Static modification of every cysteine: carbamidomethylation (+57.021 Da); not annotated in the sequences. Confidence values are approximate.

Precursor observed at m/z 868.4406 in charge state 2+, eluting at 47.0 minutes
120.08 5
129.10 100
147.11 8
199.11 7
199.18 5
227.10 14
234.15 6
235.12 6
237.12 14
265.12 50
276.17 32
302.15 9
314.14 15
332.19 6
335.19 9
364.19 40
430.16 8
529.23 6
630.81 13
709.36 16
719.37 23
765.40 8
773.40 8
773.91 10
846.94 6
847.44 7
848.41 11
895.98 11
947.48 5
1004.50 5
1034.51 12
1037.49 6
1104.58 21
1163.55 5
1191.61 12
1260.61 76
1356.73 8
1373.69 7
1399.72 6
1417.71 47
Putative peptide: [+43.0058]-FKPESPEITTEVTSK, probability 0.80
Precursor neutral mass: 1734.867 Da
Annotation: y1 at 147.11, y2 at 234.15, y3 at 335.19, y7 at 765.40, y10 at 1104.58, y11 at 1191.61, y13 at 1417.71, y13^2 at 709.36, y14^2 at 773.40, y1-H2O at 129.10, b2-NH3 at 302.15, int(PES) at 314.14, Imm-F at 120.08, y14^2 M+1 at 773.91

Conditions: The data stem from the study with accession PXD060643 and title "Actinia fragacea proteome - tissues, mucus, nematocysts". Sample source (organism): Actinia fragacea. Sample details: extract: SDT buffer protein extract, trypsin digest. Protein cleavage by trypsin. Acquired on Q Exactive HF with HCD.